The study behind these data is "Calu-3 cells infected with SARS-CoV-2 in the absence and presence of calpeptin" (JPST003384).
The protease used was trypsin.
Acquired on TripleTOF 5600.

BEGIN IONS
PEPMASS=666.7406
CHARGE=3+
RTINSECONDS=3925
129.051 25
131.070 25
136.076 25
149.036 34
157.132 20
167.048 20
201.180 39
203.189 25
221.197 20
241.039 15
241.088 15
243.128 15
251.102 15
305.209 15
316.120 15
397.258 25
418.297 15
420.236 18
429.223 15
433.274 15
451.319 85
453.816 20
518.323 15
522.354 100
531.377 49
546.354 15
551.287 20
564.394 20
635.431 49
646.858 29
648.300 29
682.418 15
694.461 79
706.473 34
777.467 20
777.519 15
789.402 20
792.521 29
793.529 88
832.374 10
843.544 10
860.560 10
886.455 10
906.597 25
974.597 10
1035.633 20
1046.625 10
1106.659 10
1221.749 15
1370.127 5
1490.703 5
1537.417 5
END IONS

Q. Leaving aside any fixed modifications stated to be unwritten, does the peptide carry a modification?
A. Reportable modification: yes; an iTRAQ 8-plex tag on the N-terminus and an iTRAQ 8-plex tag on K13.

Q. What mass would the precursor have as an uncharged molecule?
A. Neutral mass = 3 × (m/z − 1.00728) = 1997.200 Da.

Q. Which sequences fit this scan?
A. [+304.2054]-LLYVLEADAAIAK[+304.2054]
Match confidence: 99%
Other contenders: none found

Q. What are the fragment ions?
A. 136.076: imm Y; 418.297: b1; 451.319: y1; 522.354: y2; 531.377: b2; 635.431: y3; 706.473: y4; 777.519: y5; 906.597: b5; 1035.633: b6; 1106.659: b7

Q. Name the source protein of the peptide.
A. Periplakin (PPL, O60437), residues 81 to 93.

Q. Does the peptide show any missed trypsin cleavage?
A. None.